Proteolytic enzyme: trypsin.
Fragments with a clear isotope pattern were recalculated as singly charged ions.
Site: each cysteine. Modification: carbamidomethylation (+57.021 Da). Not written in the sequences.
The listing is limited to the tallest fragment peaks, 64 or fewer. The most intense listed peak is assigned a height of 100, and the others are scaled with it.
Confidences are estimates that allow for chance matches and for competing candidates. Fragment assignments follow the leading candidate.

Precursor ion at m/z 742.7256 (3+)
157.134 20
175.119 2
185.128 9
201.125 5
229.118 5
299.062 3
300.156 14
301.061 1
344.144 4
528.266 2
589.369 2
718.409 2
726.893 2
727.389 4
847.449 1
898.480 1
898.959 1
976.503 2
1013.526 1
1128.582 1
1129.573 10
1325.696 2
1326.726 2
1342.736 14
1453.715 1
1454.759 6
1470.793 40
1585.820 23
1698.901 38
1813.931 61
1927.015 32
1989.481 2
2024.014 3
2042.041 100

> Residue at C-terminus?
Arginine (R)

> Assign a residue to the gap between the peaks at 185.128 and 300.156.
The peaks are 115.028 apart, matching aspartate (D) with residue mass 115.027.

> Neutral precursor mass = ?
2225.155 Da, where the mass equals 3 times (m/z − 1.00728).

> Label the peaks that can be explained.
[(2042.041, "y17"), (1813.931, "y15"), (1470.793, "y12"), (1698.901, "y14"), (1927.015, "y16"), (1585.820, "y13"), (157.134, "a2"), (1342.736, "y11"), (300.156, "b3"), (185.128, "b2"), (229.118, "int LD"), (201.125, "int LD-CO"), (727.389, "y12-NH3^2"), (344.144, "int DLD"), (2024.014, "y17-H2O"), (528.266, "b5"), (175.119, "y1"), (1325.696, "y11-NH3"), (726.893, "y12-H2O^2"), (976.503, "y8"), (718.409, "y6"), (589.369, "y5"), (898.959, "y15-NH3^2"), (847.449, "y7")]

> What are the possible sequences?
ALDLDLDQPLREEELLTSR
Confidence in the match: 99%